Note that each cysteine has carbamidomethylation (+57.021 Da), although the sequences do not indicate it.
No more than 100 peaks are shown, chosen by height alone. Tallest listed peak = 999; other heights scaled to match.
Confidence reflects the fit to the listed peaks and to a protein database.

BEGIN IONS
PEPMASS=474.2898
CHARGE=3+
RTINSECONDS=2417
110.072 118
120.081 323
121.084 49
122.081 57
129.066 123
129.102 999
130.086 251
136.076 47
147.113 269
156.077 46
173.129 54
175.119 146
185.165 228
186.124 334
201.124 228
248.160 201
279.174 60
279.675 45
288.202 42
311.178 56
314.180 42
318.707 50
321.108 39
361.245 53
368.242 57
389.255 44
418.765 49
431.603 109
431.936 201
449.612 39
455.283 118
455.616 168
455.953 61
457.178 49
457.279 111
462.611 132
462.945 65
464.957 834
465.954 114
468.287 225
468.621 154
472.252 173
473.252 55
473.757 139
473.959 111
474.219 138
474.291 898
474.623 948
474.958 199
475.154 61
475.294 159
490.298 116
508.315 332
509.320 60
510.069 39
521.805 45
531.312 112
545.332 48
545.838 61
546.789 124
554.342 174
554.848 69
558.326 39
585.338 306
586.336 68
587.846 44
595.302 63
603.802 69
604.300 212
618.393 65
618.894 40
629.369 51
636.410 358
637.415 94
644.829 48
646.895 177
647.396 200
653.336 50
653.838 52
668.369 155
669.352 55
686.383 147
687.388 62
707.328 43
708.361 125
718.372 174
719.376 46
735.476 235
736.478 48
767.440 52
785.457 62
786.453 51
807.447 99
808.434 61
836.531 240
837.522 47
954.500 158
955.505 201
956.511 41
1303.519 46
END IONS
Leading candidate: GAGKSALTVKFLTK - almost certain, 99%
Elemental formula: C65H113N17O18; Monoisotopic mass: 1419.8449 Da; Error: +1.8 ppm; Intensity explained: 68%; Cleavages seen: 12 of 13; Protein match: Ras-like protein family member 12 (RASL12, Q9NYN1); Taxon: Homo sapiens
Peak labels:
y1-H2O: 129.102
parent^3 13C: 474.623
parent^3: 474.291
y5: 636.410
int(GK): 186.124
y4: 508.315
imm F: 120.081
b7: 585.338
y1: 147.113
y1-NH3: 130.086
y7: 836.531
y6: 735.476
int(TV): 201.124
parent-H2O^3: 468.287
y2: 248.160
y12^2 13C: 647.396
parent^3 13C2: 474.958
y12^2: 646.895
y10^2: 554.342
b6: 472.252
y13^3 13C: 455.616
parent^3 13C3: 475.294
b8-H2O: 668.369
parent-H2O^3 13C: 468.621
b8: 686.383
b2: 129.066
y13^3: 455.283
y4-H2O: 490.298
b10^2: 457.279
y12^3: 431.603
y5 13C: 637.415
y10^2 13C: 554.848
b7 13C: 586.336
y11^2: 618.393
b8 13C: 687.388
b9: 785.457
y13^3 13C2: 455.953
y10-NH3^2: 545.838
y4 13C: 509.320
y6^2: 368.242
b8-NH3: 669.352
b6 13C: 473.252
int(TV-CO): 173.129
y3: 361.245
b9-H2O: 767.440
b13-NH3^2: 629.369
y5^2: 318.707
y7^2: 418.765
imm F 13C: 121.084
y10-H2O^2: 545.332
y6 13C: 736.478
b11-H2O^2: 521.805
int(KFL): 389.255
b4: 314.180
y11^2 13C: 618.894

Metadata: The sample is from Homo sapiens. The proteins were cleaved with trypsin. Fragment ions were generated by HCD.